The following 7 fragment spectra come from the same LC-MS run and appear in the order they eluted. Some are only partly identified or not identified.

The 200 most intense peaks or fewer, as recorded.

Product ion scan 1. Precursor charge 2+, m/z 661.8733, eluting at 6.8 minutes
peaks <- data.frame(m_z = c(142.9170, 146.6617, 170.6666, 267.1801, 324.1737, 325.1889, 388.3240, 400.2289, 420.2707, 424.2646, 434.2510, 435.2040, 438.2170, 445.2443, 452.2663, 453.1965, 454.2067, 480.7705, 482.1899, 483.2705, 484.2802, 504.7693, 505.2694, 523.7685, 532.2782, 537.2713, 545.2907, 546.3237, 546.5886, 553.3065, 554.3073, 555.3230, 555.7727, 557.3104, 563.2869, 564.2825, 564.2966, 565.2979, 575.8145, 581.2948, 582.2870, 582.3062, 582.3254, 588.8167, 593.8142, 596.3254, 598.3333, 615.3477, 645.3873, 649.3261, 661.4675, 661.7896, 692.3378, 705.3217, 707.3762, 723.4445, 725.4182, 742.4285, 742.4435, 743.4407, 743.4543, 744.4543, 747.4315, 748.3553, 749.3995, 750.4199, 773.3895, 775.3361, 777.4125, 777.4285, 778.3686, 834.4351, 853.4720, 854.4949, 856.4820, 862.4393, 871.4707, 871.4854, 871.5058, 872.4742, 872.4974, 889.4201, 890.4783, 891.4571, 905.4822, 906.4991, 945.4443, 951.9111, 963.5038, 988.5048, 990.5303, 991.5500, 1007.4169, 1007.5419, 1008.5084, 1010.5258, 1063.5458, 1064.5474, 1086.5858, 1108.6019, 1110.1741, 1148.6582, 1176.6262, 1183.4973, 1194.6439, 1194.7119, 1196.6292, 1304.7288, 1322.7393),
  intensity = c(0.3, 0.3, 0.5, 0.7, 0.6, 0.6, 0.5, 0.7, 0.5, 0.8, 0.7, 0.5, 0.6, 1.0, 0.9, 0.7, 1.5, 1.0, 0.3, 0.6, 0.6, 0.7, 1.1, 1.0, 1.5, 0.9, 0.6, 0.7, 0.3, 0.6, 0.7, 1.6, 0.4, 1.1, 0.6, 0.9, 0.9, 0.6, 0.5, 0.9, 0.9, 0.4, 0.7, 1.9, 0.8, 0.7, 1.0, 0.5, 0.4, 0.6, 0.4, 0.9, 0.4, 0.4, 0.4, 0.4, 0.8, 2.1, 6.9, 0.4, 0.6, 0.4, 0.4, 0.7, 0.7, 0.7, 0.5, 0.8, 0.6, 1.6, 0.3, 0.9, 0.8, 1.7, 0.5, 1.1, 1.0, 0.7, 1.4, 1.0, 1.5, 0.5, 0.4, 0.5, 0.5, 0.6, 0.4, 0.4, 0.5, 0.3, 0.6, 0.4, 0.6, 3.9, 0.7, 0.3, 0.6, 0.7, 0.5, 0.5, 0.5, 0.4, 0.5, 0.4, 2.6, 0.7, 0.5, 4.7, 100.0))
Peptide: KSVHEPVQTGLK (probable)
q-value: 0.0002; Species: Caulobacter vibrioides; Order taken from the database: V3-H4, T9-G10
Peak annotations:
| m/z | ion |
|---|---|
| 434.2510 | b4-H2O |
| 523.7685 | b10-NH3++ |
| 532.2782 | b10++ |
| 546.3237 | y5 |
| 554.3073 | y10++ |
| 563.2869 | b5-H2O |
| 588.8167 | b11++ |
| 645.3873 | y6 |
| 725.4182 | y7-NH3 |
| 742.4435 | y7 |
| 743.4407 | y7 isotope |
| 777.4285 | b7 |
| 853.4720 | y8-H2O |
| 871.4854 | y8 |
| 905.4822 | b8 |
| 990.5303 | y9-H2O |
| 1063.5458 | b10 |
| 1064.5474 | b10 isotope |
| 1176.6262 | b11 |
| 1194.6439 | y11 |
| 1322.7393 | precursor |

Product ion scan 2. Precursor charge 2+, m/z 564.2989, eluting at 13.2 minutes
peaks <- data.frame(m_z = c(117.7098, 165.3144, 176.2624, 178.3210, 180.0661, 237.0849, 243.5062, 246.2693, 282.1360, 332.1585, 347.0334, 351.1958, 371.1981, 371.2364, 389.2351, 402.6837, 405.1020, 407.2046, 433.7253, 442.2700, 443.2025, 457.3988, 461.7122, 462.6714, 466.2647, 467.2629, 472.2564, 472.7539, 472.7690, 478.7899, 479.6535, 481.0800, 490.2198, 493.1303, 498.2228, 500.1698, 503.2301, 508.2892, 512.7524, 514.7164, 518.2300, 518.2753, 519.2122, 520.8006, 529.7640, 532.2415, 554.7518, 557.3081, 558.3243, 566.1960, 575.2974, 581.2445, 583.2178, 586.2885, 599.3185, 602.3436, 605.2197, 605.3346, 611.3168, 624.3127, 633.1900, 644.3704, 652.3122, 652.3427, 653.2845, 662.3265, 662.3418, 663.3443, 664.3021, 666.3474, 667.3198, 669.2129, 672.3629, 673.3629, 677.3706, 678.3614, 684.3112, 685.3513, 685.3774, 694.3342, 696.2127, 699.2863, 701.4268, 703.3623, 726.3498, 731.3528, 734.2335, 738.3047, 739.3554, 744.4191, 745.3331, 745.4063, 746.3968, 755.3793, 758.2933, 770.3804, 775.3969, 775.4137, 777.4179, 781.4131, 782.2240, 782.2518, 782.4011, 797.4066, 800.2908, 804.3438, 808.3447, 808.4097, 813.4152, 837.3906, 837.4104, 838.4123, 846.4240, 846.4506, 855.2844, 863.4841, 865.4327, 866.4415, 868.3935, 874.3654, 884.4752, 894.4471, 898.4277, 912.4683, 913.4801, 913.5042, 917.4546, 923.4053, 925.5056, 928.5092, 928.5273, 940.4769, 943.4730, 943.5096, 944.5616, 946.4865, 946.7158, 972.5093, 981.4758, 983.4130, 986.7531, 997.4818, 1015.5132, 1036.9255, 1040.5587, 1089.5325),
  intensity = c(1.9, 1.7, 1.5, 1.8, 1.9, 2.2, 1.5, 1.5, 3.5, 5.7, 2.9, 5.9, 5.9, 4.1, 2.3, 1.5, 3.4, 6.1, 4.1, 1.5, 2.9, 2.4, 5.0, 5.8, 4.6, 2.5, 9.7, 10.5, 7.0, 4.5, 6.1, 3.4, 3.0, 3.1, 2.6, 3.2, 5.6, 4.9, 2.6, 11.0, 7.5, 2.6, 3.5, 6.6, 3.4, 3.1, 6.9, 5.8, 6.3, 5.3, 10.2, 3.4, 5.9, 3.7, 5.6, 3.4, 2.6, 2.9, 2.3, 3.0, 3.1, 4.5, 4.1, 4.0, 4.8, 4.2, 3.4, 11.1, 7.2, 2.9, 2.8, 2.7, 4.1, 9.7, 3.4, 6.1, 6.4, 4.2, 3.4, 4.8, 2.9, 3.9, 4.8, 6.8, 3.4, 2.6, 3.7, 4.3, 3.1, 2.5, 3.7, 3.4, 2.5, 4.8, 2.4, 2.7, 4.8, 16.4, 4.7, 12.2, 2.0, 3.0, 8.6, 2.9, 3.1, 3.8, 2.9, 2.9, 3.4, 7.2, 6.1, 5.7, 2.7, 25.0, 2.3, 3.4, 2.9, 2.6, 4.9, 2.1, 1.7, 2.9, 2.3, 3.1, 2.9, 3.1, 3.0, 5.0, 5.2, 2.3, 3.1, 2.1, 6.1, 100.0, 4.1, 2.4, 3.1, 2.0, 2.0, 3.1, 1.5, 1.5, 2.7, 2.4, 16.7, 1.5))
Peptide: SPPALSGEEIK (confident)
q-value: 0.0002; Order taken from the database: none
Peak annotations:
| m/z | ion |
|---|---|
| 389.2351 | y3 |
| 466.2647 | b5 |
| 472.2564 | y9++ |
| 472.7539 | y9++ isotope |
| 518.2753 | y4 |
| 575.2974 | y5 |
| 662.3418 | y6 |
| 739.3554 | b8 |
| 775.4137 | y7 |
| 846.4506 | y8 |
| 868.3935 | b9 |
| 925.5056 | y9-H2O |
| 943.5096 | y9 |
| 981.4758 | b10 |
| 1040.5587 | y10 |

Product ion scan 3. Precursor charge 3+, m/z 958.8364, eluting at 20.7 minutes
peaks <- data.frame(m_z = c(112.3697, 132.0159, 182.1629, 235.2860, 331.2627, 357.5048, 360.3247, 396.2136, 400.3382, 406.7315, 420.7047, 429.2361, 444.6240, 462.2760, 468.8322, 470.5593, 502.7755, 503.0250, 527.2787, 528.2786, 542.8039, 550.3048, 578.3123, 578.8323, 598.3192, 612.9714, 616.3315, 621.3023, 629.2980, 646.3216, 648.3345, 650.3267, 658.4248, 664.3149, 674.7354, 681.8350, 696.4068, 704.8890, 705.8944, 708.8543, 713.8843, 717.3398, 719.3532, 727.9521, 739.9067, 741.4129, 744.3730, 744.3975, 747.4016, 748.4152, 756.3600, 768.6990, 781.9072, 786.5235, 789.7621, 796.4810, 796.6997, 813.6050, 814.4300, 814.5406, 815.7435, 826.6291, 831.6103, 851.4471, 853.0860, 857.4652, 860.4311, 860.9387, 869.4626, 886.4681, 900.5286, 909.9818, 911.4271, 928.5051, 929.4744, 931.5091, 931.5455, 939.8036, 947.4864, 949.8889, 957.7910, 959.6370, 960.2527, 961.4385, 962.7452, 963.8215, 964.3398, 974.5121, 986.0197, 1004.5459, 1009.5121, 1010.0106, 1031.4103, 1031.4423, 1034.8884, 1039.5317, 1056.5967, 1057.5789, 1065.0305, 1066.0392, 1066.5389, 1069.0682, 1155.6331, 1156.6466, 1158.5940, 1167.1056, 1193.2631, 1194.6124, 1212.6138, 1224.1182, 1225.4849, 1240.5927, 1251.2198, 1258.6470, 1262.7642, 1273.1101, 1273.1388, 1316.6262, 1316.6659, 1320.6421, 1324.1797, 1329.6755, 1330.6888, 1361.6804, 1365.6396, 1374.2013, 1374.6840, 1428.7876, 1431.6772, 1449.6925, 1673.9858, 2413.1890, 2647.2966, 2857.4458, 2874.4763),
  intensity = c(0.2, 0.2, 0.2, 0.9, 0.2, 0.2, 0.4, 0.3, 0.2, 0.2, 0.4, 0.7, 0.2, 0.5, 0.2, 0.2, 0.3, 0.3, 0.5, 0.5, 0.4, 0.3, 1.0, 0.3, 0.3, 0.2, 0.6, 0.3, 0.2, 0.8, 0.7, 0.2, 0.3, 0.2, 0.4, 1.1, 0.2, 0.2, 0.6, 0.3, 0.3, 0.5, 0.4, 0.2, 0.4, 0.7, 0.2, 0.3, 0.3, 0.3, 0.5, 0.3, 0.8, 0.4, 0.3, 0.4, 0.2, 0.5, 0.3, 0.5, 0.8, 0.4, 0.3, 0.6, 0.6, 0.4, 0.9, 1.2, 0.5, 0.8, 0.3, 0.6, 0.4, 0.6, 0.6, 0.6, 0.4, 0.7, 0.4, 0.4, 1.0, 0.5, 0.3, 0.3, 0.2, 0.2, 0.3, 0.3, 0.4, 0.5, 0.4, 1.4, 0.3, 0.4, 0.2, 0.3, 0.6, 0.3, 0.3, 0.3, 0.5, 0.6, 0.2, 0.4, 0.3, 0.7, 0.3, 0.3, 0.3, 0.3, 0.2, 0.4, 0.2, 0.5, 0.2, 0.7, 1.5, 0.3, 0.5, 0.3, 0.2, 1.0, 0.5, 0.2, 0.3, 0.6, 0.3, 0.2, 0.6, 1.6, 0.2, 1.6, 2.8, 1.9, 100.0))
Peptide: KVTTNAEIAQVGTISANGDKEVGEMIAK (possible)
Peak annotations:
| m/z | ion |
|---|---|
| 429.2361 | b8++ |
| 462.2760 | y4 |
| 502.7755 | y9++ |
| 527.2787 | b5-NH3 |
| 578.3123 | b11++ |
| 598.3192 | b6-NH3 |
| 648.3345 | y6 |
| 704.8890 | b14-H2O++ |
| 744.3975 | b7 |
| 747.4016 | y7 |
| 748.4152 | b15-H2O++ |
| 857.4652 | b8 |
| 860.4311 | y17++ |
| 860.9387 | y17++ isotope |
| 869.4626 | b18-H2O++ |
| 909.9818 | y18++ |
| 928.5051 | b9 |
| 1004.5459 | y9 |
| 1009.5121 | y20++ |
| 1039.5317 | b10-NH3 |
| 1155.6331 | b11 |
| 1158.5940 | y11-H2O |
| 1320.6421 | b26-NH3++ |
| 1324.1797 | y26++ |
| 1361.6804 | y13 |
| 1431.6772 | y14-NH3 |
| 2413.1890 | b24 |
| 2647.2966 | y26 |
| 2874.4763 | precursor |

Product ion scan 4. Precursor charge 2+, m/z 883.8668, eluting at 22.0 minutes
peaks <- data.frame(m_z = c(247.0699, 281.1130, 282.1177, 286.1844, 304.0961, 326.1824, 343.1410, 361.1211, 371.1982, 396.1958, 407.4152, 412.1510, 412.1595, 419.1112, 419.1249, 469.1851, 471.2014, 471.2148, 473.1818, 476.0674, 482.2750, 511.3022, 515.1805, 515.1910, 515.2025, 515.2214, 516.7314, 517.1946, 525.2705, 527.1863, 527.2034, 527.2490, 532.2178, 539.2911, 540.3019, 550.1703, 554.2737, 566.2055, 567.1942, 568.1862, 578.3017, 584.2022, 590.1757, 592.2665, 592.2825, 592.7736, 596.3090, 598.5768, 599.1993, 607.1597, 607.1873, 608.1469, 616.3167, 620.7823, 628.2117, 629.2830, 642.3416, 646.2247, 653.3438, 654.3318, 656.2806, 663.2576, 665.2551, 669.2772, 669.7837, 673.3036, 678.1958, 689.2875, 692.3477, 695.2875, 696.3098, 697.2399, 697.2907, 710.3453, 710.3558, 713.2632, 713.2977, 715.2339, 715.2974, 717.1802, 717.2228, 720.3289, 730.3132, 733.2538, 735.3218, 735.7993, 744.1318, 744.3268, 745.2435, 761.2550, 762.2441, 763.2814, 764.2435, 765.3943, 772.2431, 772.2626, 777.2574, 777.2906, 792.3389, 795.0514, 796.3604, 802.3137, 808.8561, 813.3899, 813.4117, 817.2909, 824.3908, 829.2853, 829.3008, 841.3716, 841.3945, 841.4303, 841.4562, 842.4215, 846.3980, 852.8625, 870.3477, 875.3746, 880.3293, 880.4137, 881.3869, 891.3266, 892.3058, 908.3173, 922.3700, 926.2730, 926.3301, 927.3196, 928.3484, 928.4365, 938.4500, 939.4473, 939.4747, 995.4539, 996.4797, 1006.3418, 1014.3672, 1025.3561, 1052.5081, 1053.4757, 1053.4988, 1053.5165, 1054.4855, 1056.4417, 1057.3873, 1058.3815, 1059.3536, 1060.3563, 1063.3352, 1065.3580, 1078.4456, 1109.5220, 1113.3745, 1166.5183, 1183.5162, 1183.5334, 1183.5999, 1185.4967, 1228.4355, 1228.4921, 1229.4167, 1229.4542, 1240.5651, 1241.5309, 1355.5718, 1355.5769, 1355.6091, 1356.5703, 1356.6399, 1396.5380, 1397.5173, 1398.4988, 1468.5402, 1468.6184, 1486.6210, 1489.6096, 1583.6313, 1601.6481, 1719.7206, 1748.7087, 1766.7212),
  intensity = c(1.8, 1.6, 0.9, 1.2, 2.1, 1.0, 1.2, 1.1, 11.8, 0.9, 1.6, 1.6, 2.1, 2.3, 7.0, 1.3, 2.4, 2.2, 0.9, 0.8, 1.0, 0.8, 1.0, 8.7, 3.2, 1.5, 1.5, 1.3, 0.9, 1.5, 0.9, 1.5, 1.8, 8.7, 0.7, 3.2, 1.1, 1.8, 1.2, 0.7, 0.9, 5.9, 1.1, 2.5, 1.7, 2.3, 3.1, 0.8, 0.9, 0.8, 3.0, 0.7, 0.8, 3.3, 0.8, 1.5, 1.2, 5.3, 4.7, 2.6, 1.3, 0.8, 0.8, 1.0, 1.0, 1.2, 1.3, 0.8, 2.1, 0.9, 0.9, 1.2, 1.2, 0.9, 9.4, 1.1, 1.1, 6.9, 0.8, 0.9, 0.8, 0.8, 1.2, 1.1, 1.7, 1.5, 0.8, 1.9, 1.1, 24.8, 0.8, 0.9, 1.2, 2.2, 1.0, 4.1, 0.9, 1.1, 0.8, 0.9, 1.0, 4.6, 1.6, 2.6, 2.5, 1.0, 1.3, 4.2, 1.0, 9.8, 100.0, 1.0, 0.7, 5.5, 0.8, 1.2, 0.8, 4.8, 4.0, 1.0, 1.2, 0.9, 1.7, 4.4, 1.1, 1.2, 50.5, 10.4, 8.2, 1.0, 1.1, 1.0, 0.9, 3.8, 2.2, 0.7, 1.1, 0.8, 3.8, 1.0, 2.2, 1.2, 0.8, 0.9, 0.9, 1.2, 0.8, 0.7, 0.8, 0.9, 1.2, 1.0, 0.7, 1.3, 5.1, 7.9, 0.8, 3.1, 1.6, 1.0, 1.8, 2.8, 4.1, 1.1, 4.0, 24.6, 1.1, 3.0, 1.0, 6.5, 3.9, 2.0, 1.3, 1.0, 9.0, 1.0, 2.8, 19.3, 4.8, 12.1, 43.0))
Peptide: KGGGAPAGGGMPGGMGDMDF (confident)
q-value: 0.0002; Species: Caulobacter vibrioides; Order taken from the database: K1-A5, P6-A7
Peak annotations:
| m/z | ion |
|---|---|
| 281.1130 | y2 |
| 304.0961 | int(MGD) |
| 343.1410 | int(GGMP) |
| 371.1982 | b5 |
| 412.1510 | y3 |
| 419.1249 | int(GDMD) |
| 471.2014 | int(PAGGGM) |
| 515.1910 | int(PGGMGD) |
| 527.1863 | y4 |
| 539.2911 | b7 |
| 578.3017 | b8-H2O |
| 584.2022 | y5 |
| 592.2665 | b15++ |
| 592.7736 | b15++ isotope |
| 596.3090 | b8 |
| 620.7823 | b16++ |
| 653.3438 | b9 |
| 669.2772 | b17-H2O++ |
| 669.7837 | b17-NH3++ |
| 692.3477 | b10-H2O |
| 697.2399 | y6-H2O |
| 710.3558 | b10 |
| 715.2339 | y6 |
| 772.2626 | y7 |
| 829.2853 | y8 |
| 841.3945 | b11 |
| 908.3173 | y9-H2O |
| 926.3301 | y9 |
| 938.4500 | b12 |
| 939.4473 | b12 isotope |
| 995.4539 | b13 |
| 1052.5081 | b14 |
| 1053.5165 | b14 isotope |
| 1057.3873 | y10 |
| 1166.5183 | b15-NH3 |
| 1183.5334 | b15 |
| 1228.4355 | y13 |
| 1240.5651 | b16 |
| 1355.5769 | b17 |
| 1356.5703 | b17 isotope |
| 1396.5380 | y15 |
| 1468.6184 | b18-H2O |
| 1486.6210 | b18 |
| 1583.6313 | b19-H2O |
| 1601.6481 | b19 |
| 1766.7212 | precursor |

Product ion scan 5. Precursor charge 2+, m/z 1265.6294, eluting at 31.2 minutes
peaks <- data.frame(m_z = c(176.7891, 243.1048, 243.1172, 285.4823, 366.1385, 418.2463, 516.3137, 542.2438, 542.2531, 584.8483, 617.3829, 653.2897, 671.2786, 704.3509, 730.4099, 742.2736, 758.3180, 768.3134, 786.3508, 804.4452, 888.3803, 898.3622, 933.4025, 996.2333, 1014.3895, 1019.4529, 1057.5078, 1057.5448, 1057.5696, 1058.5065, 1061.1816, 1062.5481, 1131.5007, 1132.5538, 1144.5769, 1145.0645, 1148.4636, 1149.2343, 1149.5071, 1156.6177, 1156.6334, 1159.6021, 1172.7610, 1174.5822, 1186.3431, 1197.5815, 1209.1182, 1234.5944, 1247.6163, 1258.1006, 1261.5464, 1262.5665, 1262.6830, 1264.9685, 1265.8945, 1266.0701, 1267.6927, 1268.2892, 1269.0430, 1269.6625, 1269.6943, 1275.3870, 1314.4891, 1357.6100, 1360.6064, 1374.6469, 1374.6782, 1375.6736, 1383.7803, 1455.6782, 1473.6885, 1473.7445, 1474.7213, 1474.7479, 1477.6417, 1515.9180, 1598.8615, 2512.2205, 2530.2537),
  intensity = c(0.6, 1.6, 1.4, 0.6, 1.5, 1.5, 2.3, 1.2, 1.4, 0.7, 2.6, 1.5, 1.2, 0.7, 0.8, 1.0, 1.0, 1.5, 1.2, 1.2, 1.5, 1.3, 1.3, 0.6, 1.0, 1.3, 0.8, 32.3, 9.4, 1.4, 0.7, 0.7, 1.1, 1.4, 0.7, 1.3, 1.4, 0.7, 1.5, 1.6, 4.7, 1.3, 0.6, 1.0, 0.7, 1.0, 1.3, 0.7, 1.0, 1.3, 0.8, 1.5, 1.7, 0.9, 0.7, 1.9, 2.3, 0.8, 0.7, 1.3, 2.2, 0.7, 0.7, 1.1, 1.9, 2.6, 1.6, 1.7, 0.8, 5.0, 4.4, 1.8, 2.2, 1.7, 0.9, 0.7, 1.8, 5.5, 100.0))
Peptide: NQGLEENFSEILVPTEDVVEIR (probable)
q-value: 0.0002; Species: Caulobacter vibrioides; Order taken from the database: N1-Q2, G3-E5, E6-F8, P14-E16, D17-V18, V19-R22
Peak annotations:
| m/z | ion |
|---|---|
| 243.1048 | b2 |
| 516.3137 | y4 |
| 542.2438 | int(PTEDV) |
| 542.2531 | b5 |
| 653.2897 | b6-H2O |
| 730.4099 | y6 |
| 768.3134 | b7-NH3 |
| 1019.4529 | b9 |
| 1057.5448 | y9 |
| 1144.5769 | y20++ |
| 1148.4636 | b10 |
| 1156.6177 | y10 |
| 1261.5464 | b11 |
| 1269.6943 | y11 |
| 1357.6100 | b12-NH3 |
| 1374.6469 | b12 |
| 1455.6782 | b13-H2O |
| 1473.7445 | b13 |
| 1474.7479 | b13 isotope |
| 1598.8615 | y14 |
| 2530.2537 | precursor |

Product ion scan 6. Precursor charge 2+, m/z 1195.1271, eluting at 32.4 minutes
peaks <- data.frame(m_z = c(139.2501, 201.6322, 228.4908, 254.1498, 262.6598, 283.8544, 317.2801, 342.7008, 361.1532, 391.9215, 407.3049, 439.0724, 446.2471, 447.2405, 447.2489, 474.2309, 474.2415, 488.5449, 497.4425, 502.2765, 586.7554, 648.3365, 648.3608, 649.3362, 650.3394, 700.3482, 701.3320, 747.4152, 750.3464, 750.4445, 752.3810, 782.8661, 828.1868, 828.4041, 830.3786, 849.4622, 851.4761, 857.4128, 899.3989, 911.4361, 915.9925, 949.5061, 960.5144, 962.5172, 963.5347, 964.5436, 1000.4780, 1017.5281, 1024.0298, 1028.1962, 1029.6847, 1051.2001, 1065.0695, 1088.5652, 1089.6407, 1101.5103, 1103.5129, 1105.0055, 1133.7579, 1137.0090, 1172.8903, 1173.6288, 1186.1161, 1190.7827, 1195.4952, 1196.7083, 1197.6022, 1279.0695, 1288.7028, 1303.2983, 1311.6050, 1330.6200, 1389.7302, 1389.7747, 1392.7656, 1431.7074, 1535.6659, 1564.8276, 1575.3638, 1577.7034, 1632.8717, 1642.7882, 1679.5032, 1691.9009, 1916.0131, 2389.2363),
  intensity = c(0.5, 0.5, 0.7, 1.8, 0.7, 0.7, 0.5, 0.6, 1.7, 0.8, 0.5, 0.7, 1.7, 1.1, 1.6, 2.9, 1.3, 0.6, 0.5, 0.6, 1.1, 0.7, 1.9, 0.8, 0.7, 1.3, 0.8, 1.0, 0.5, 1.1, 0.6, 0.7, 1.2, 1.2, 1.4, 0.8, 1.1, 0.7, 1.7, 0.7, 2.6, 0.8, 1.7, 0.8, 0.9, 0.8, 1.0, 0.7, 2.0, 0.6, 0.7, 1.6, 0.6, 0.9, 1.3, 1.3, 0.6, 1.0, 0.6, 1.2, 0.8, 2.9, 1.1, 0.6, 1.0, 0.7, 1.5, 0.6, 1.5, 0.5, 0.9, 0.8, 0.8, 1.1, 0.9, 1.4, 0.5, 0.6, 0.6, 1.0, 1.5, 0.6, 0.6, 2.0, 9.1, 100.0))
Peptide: LTGAMPEGATATDLVLTVTQMLR (probable)
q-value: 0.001; Order taken from the database: L1-A4, P6-G8, T10-A11, D13-T17, T19-R23
Peak annotations:
| m/z | ion |
|---|---|
| 254.1498 | b3-H2O |
| 474.2415 | b5 |
| 648.3608 | y5 |
| 747.4152 | y6 |
| 828.4041 | b9 |
| 911.4361 | b10-H2O |
| 949.5061 | y18-H2O++ |
| 1000.4780 | b11 |
| 1024.0298 | y19++ |
| 1101.5103 | b12 |
| 1186.1161 | precursor-H2O++ |
| 1288.7028 | y11 |
| 1311.6050 | b14-H2O |
| 1389.7747 | y12 |
| 1632.8717 | y15 |
| 1916.0131 | y18 |
| 2389.2363 | precursor |

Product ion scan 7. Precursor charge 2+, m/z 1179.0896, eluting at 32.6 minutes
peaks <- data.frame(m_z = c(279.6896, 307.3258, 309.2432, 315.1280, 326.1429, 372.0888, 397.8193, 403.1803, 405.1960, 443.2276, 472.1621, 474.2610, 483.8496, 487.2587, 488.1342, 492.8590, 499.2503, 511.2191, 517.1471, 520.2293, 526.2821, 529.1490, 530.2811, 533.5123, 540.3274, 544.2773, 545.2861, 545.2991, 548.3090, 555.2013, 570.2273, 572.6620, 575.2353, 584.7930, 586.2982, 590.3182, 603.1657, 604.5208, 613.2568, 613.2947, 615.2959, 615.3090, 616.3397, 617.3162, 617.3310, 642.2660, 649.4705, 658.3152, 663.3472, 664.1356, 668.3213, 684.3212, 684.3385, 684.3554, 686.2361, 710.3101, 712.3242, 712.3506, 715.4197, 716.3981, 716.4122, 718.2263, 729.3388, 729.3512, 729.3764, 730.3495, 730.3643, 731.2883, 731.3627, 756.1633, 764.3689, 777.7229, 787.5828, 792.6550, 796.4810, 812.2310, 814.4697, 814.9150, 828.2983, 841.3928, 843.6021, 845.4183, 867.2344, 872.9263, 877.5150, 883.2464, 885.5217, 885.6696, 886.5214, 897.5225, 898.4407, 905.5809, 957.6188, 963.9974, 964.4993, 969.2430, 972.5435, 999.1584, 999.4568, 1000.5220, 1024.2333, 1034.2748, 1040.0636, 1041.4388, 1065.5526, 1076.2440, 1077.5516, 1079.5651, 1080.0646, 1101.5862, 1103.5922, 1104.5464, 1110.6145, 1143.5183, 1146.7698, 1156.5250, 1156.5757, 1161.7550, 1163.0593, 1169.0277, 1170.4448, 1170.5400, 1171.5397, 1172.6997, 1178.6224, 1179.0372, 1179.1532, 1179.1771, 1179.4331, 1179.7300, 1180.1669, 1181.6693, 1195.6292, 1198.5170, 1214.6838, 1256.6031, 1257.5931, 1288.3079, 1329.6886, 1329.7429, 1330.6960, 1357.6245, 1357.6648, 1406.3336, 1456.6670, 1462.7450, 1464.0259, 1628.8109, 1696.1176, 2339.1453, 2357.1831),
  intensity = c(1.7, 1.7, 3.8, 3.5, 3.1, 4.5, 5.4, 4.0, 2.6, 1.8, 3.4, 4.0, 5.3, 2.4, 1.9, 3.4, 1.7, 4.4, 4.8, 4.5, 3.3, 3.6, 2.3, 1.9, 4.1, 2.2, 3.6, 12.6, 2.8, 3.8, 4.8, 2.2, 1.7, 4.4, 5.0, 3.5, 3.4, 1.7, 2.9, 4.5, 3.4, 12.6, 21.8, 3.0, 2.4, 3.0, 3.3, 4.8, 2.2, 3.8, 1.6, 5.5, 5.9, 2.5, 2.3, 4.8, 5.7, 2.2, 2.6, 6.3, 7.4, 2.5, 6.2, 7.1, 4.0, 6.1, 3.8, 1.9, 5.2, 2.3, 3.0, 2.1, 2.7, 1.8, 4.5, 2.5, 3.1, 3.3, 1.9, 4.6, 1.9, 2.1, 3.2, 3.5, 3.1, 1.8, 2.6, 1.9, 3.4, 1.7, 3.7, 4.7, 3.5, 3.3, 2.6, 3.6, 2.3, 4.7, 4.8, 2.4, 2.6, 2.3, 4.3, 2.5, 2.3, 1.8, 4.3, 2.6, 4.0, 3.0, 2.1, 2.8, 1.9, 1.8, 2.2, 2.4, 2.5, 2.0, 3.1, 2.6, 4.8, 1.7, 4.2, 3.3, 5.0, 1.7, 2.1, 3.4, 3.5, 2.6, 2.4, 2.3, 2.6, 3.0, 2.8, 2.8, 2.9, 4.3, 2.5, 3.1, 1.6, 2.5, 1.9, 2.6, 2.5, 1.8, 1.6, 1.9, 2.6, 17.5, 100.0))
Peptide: EAVMLANPAMDITDAVVAALDAR (confident)
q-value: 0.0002; Species: Caulobacter vibrioides; Order taken from the database: E1-M4, P8-M10, L20-R23
Peak annotations:
| m/z | ion |
|---|---|
| 474.2610 | y4 |
| 544.2773 | b5 |
| 545.2991 | y5 |
| 615.3090 | b6 |
| 616.3397 | y6 |
| 712.3242 | b7-NH3 |
| 715.4197 | y7 |
| 729.3512 | b7 |
| 730.3495 | b7 isotope |
| 796.4810 | y8-H2O |
| 814.4697 | y8 |
| 814.9150 | y16++ |
| 885.5217 | y9 |
| 898.4407 | y18-H2O++ |
| 963.9974 | y19++ |
| 964.4993 | y19++ isotope |
| 1000.5220 | y10 |
| 1101.5862 | y11 |
| 1143.5183 | b11 |
| 1214.6838 | y12 |
| 1256.6031 | b12 |
| 1329.6886 | y13 |
| 1330.6960 | y13 isotope |
| 1357.6245 | b13 |
| 1628.8109 | y16 |
| 2357.1831 | precursor |

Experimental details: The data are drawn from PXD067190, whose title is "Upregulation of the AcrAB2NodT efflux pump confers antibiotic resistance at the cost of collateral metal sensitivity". The origin of the sample is Caulobacter vibrioides. For digestion, trypsin was used. The data come from timsTOF Pro.